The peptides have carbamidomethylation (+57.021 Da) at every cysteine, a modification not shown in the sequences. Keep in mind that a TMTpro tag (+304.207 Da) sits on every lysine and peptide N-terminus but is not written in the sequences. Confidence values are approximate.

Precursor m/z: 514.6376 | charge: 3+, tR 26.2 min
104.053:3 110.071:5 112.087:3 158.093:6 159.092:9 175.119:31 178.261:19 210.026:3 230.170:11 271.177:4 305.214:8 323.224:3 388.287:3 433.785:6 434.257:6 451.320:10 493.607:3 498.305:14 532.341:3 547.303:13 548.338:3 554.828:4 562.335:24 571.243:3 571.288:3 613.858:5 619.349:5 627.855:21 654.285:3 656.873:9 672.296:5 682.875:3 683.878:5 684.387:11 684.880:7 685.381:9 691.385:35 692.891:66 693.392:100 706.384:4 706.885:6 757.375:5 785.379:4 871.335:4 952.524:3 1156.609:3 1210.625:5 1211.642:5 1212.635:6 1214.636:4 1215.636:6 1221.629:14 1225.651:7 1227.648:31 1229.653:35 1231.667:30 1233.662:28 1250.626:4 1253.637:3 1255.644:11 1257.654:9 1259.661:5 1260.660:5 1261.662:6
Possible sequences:
  EKEQMLR (confidence 99%)
PTMs: only the fixed ones
Calculated mass: 1540.8892 Da
Matched intensity: 20%
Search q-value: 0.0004
Species: Mus musculus
Precursor neutral mass: 1540.891 Da
Matched peaks: y(1) at 175.119, y(4) at 547.303, y(6)²⁺ at 554.828, b(1) at 434.257, b(2)²⁺ at 433.785, b(3)²⁺ at 498.305, b(4)²⁺ at 562.335, b(5)²⁺ at 627.855, y(1)-NH3 at 158.093, y(2)-NH3 at 271.177, immonium M at 104.053, immonium R-NH3 at 112.087, intact tag at 305.214

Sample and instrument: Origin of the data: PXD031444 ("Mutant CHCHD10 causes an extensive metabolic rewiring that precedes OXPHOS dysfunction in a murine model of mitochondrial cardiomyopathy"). The material is from Mus musculus. The sample: material: heart. The proteins were cleaved with trypsin. The measurements used Orbitrap Fusion Lumos as the mass spectrometer and HCD for fragmentation.